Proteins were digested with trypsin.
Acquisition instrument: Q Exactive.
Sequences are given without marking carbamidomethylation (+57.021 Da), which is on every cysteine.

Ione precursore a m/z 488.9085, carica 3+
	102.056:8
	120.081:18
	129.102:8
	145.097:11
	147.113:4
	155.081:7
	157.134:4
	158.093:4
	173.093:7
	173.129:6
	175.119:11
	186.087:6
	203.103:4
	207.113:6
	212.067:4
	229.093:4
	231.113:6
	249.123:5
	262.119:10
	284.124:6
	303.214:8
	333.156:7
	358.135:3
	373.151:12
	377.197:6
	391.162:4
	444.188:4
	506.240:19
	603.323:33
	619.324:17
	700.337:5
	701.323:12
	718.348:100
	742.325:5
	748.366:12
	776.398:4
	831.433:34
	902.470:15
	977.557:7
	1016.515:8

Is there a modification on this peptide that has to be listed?
Yes, this peptide has deamidation on N8.

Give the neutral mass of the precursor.
In daltons, 1463.704, from (m/z − 1.00728) × 3.

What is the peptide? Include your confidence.
ATEFNAIN[Deamidated]GNEKR (secure, 99%)

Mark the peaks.
y1 = 175.119; y2 = 303.214; y5 = 603.323; y6 = 718.348; y7 = 831.433; y8 = 902.470; y9 = 1016.515; b2 = 173.093; y1-NH3 = 158.093; y6-H2O = 700.337; y6-NH3 = 701.323; b2-H2O = 155.081; b3-H2O = 284.124; a2 = 145.097; int. NA = 186.087; int. FN = 262.119; int. FNA = 333.156; int. EFN-H2O = 373.151; int. EFN = 391.162; immonium E = 102.056; immonium F = 120.081

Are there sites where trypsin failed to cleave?
The number of missed sites is 1: after K12.

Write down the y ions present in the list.
y1, y2, y5, y6, y7, y8 and y9.

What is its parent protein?
Uncharacterized protein (FUT82_05430, A0A0B7GX56, Treponema phagedenis), residues 71 to 83.

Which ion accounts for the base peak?
Identity of m/z 718.348: y6 - the last 6 residues (NGNEKR), charge 1+.